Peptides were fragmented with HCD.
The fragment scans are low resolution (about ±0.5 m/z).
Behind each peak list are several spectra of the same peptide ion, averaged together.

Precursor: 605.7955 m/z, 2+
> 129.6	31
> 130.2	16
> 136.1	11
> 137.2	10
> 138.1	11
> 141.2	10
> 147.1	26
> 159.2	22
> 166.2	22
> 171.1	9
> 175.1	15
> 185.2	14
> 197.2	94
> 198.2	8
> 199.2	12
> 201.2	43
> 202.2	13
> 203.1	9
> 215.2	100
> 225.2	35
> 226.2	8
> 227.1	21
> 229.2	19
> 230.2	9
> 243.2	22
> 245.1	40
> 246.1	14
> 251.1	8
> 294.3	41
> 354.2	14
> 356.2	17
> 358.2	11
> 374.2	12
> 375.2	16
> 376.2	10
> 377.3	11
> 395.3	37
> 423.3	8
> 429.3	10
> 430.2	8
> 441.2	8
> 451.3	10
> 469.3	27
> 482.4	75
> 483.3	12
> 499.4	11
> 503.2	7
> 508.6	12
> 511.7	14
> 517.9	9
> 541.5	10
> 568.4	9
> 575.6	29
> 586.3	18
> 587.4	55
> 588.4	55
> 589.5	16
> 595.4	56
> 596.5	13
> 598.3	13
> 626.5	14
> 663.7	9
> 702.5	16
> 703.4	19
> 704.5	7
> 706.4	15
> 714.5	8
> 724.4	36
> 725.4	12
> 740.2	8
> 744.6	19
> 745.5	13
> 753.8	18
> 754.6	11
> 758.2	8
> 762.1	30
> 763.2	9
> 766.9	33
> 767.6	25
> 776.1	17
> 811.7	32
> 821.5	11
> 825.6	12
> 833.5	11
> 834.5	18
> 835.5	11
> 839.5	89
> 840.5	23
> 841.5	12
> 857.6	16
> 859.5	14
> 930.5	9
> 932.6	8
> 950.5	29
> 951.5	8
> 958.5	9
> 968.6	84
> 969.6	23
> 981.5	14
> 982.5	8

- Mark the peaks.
  147.1 y1 +K | 294.3 y2 +F | 395.3 y3 +T | 482.4 y4 +S | 595.4 y5 +L | 724.4 y6 +E | 839.5 y7 +D | 968.6 y8 +E | 541.5 y9²⁺ +L | 243.2 b2 +EL | 377.3 y3-H2O | 706.4 y6-H2O | 821.5 y7-H2O | 950.5 y8-H2O | 225.2 b2-H2O | 354.2 b3-H2O | 469.3 b4-H2O | 598.3 b5-H2O | 215.2 a2 | 483.3 y4 iso1 | 596.5 y5 iso1 | 725.4 y6 iso1 | 840.5 y7 iso1 | 969.6 y8 iso1

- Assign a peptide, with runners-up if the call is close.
  ELEDELSTFK [high]

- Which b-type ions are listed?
  b2.